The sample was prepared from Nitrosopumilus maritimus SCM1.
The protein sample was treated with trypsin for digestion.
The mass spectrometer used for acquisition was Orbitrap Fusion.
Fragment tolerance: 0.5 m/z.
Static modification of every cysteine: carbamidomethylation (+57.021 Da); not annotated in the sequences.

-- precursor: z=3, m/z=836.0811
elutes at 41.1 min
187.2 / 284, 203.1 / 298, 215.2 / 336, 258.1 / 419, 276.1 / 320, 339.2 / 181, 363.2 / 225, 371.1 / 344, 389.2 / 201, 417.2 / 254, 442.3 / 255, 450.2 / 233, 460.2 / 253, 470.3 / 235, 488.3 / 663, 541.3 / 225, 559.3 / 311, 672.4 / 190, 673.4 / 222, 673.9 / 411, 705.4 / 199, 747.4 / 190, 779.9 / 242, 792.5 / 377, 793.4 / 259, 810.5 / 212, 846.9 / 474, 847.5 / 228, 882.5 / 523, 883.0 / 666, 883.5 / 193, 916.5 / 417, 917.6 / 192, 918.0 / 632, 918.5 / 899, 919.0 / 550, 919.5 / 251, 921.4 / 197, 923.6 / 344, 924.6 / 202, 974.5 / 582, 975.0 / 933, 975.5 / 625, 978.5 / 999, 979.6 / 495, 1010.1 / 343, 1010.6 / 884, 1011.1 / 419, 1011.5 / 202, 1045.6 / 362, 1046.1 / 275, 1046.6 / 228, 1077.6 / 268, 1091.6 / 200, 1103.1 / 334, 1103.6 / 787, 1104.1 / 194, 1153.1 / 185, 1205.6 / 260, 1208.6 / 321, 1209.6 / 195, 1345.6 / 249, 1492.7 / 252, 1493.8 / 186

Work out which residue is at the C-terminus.
K (lysine).

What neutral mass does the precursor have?
Neutral mass = 3 × (m/z − 1.00728) = 2505.221 Da.

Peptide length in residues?
Residue count: 23.

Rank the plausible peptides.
{"SDVDAALAASIFHYENQSVNQVK": "99%"}

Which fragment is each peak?
203.1 (b2), 389.2 (a4), 417.2 (b4), 460.2 (a5), 470.3 (y4-H2O or b5-H2O), 488.3 (y4 or b5), 541.3 (b6-H2O), 559.3 (b6), 672.4 (b7), 673.4 (y11(2+)), 846.9 (y14(2+)), 882.5 (y15(2+)), 916.5 (y8), 917.6 (y8 isotope), 918.0 (y16(2+)), 974.5 (y17(2+)), 1010.1 (y18(2+) or b19(2+)), 1045.6 (y9), 1103.1 (y20(2+)), 1208.6 (y10), 1209.6 (y10 isotope), 1345.6 (y11), 1492.7 (y12), 1493.8 (y12 isotope)